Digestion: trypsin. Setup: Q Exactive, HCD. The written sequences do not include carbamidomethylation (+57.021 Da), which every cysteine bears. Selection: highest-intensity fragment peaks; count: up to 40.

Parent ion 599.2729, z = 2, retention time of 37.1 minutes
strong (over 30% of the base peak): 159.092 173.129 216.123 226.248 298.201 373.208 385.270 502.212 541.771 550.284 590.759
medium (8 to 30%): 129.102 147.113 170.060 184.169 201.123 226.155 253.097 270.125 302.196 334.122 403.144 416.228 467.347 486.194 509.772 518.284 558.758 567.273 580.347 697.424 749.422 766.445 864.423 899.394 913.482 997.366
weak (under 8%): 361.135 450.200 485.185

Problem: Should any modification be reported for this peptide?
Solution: Yes, modified as follows: oxidation on M2 and phosphorylation on S3.

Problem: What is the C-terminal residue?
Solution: K, that is, lysine.

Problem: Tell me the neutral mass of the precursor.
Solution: 1196.531 Da, found by subtracting 1.00728 from the m/z and multiplying the difference by 2.

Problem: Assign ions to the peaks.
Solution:
mz,ion
147.113,y1+
373.208,y3+
697.424,y6+
864.423,y7+
334.122,b2+
129.102,y1-H2O+
580.347,y5-H2O+
766.445,y7-H3PO4+
913.482,y8-H3PO4+
270.125,b2-CH4SO+
403.144,b3-H3PO4+
502.212,b4-H3PO4+
550.284,prec-H3PO4++
567.273,prec-CH4SO++
590.759,prec-NH3++
159.092,W immonium

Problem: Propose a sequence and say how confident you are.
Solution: WM(+15.99)S(+79.97)VPKPEK
Confidence: 0.99